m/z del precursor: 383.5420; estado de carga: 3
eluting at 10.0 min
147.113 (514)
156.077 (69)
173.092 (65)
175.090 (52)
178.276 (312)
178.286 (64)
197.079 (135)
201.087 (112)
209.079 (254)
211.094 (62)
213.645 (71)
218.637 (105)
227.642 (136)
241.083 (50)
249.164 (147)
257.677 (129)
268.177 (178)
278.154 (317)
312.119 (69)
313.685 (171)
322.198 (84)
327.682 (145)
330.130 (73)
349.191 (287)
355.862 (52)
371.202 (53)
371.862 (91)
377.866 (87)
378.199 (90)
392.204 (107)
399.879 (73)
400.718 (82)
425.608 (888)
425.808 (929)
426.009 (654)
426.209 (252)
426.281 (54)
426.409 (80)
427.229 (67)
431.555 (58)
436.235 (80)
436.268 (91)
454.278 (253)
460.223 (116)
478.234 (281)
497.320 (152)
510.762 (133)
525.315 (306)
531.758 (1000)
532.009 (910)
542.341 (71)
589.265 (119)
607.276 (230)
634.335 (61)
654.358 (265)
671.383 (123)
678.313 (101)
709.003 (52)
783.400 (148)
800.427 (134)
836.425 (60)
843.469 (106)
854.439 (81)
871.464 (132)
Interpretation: KRVSAEEAMK
Posterior probability: 99%
Modified residues: none; Molecular formula: C47H85N15O16S; Theoretical neutral mass: 1147.6019 Da; Precursor mass error: +1.9 ppm; Source protein: Cyclin-dependent kinase 17 (CDK17, Q00537); Protein positions: 460-469; Protein's organism: Homo sapiens; Precursor neutral mass: 1147.604 Da
Marked peaks: {"147.113": "y1", "278.154": "y2", "349.191": "y3", "478.234": "y4", "607.276": "y5", "678.313": "y6", "510.762": "y9^2+", "542.341": "b5", "671.383": "b6", "800.427": "b7", "400.718": "b7^2+", "871.464": "b8", "436.235": "b8^2+", "460.223": "y4-18", "589.265": "y5-18", "268.177": "b2-17", "454.278": "b4-17", "227.642": "b4-17^2+", "525.315": "b5-17", "654.358": "b6-17", "327.682": "b6-17^2+", "783.400": "b7-17", "392.204": "b7-17^2+", "854.439": "b8-17", "427.229": "b8-18^2+", "843.469": "a8", "377.866": "precursor-17^3+", "312.119": "internal AEE-18", "330.130": "internal AEE", "378.199": "precursor-17^3+ iso1"}

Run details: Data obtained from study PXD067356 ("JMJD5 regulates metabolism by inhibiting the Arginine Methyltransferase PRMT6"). The study covers Homo sapiens and Mus musculus. Conditions of this sample: genotype: JMJD5 wild type. Protein cleavage by trypsin. Fragment spectra were generated by HCD and measured on Orbitrap Fusion Lumos.